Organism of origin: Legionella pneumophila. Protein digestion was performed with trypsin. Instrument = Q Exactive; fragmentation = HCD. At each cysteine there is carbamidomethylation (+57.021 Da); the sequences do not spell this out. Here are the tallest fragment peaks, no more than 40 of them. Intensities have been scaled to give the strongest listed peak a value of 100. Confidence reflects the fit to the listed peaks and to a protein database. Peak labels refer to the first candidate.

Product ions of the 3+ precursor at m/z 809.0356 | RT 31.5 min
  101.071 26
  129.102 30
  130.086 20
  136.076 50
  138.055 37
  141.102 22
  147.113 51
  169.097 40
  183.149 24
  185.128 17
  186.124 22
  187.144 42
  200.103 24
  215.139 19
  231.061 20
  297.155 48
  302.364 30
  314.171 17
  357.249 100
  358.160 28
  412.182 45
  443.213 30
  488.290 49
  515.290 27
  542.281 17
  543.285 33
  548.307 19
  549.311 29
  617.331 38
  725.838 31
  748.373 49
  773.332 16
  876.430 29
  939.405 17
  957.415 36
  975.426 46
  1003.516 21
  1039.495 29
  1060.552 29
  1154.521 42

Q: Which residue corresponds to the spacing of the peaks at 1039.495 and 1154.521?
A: The gap is 115.026, which matches aspartate (D), residue mass 115.027.

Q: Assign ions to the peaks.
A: 147.113 y1 +K; 357.249 y3 +PI; 488.290 y4 +M; 617.331 y5 +E; 748.373 y6 +M; 876.430 y7 +Q; 1039.495 y8 +Y; 1154.521 y9 +D; 725.838 y12^2 +PAQ; 231.061 b2 +DD; 773.332 b7; 975.426 b9 +TT; 129.102 y1-H2O; 130.086 y1-NH3; 957.415 b9-H2O; 141.102 int PA-CO; 169.097 int PA; 186.124 int GK; 200.103 int AQ; 297.155 int PAQ; 412.182 int PAQD; 101.071 imm. Q; 136.076 imm. Y

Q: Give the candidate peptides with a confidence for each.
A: DDDGKLQ(deam)TTPAQDYQMEMPIK
Conf.: 95%
Not ruled out: none found